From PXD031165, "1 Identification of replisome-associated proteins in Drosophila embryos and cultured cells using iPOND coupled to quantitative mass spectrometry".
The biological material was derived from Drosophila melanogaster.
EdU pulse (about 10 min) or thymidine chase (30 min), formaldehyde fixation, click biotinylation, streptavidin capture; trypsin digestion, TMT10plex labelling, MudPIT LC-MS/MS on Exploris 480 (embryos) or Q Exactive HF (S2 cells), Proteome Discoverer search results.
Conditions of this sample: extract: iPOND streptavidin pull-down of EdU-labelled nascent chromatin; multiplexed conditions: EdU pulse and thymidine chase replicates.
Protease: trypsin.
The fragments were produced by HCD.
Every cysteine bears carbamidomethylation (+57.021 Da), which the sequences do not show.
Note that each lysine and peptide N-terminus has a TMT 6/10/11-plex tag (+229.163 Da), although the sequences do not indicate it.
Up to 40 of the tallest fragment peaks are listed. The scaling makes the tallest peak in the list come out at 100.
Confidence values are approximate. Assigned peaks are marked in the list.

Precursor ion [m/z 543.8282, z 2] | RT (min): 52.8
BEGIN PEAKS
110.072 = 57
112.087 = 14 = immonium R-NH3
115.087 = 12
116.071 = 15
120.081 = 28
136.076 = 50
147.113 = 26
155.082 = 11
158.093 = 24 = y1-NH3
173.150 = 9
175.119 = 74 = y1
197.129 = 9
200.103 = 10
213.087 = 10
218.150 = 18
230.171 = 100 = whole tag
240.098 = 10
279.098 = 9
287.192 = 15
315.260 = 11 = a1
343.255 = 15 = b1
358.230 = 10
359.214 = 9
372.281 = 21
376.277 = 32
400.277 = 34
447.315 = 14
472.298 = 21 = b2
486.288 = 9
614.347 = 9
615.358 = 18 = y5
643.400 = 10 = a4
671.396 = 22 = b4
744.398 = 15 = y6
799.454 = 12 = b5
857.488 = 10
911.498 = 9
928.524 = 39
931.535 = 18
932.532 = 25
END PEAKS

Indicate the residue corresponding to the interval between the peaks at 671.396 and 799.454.
Observed difference: 128.058. Matching residue: glutamine (Q). Residue mass: 128.059.

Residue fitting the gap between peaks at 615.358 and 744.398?
The gap equals 129.040 and corresponds to glutamate (E), which has a residue mass of 129.043.

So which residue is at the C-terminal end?
R, arginine.

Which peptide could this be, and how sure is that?
LEAQQLR
Probability correct: 0.98
Next best: none

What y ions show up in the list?
y1, y5 and y6.

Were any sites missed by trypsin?
No.

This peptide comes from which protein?
Small ribosomal subunit protein mS26 (mRpS26, Q9VVN2), residues 144 to 150.